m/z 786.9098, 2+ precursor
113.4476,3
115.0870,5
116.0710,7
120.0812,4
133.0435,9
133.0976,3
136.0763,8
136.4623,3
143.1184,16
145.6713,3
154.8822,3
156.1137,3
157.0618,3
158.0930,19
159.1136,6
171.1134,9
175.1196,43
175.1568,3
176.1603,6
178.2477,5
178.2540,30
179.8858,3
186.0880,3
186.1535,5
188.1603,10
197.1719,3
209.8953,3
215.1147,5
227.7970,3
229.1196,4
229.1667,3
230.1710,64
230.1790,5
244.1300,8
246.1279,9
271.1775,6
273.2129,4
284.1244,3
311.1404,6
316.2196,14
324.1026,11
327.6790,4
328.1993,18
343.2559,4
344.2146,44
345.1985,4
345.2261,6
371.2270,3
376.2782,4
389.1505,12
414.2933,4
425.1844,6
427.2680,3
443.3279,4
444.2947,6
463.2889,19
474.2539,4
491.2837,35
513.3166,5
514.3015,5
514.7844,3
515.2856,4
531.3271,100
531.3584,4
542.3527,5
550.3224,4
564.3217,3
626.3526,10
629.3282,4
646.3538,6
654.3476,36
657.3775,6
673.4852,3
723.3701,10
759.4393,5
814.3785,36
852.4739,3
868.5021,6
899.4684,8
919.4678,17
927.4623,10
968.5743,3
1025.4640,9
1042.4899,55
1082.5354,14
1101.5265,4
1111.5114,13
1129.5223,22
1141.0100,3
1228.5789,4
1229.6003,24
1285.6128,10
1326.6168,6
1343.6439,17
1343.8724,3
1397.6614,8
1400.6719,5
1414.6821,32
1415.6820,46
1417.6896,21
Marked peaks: 120.08 [immonium F], 133.04 [immonium C(cam)], 136.08 [immonium Y], 143.12 [int. GI-CO], 158.09 [y_1-NH3], 171.11 [int. GI], 175.12 [y_1], 229.12 [int. ID], 230.17 [cleaved tag], 244.13 [int. SVG], 271.18 [y_2-NH3], 311.14 [int. FY], 316.22 [a_1], 324.10 [int. YC(cam)], 328.20 [y_3-NH3], 344.21 [b_1], 345.23 [y_3], 389.15 [int. C(cam)ID], 427.27 [y_4-NH3], 444.29 [y_4], 463.29 [a_2], 474.25 [b_2-NH3], 491.28 [b_2], 513.32 [y_5-H2O], 514.30 [y_5-NH3], 531.33 [y_5], 626.35 [a_3], 629.33 [y_6-NH3], 646.35 [y_6], 654.35 [b_3], 759.44 [y_7], 814.38 [b_4], 899.47 [a_5], 919.47 [y_8], 927.46 [b_5], 1025.46 [b_6-NH3], 1042.49 [b_6], 1082.54 [y_9], 1101.53 [a_7], 1111.51 [b_7-H2O], 1129.52 [b_7], 1229.60 [y_10], 1285.61 [b_9]
What it could be:
1) (tmt)-NFYC(cam)IDSVGIR 99%
Modified residues: a TMT 6/10/11-plex tag on the N-terminus and carbamidomethylation on C4
Chemical formula: C67[13C]4H110N17[15N]O20S
Calculated mass: 1571.7969 Da
Error: +5.2 ppm
Bonds covered: 10 of 10
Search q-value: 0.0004
Source protein: ATP-dependent endonuclease of the OLD family-like protein (Dhaf_4449, B8FVQ2)
Position in protein: 10-20
Precursor neutral mass: 1571.805 Da
Order not fixed by the main ion series: none

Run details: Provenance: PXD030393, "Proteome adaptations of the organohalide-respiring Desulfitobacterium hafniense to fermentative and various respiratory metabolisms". Biological source: Desulfitobacterium hafniense DCB-2. Sample conditions: strain: DCB-2; material: cells; extract: OFF-Gel peptide fraction; fraction: 06. The proteins were cleaved with trypsin. The instrument in this experiment was Orbitrap Fusion Lumos; ions were fragmented by HCD.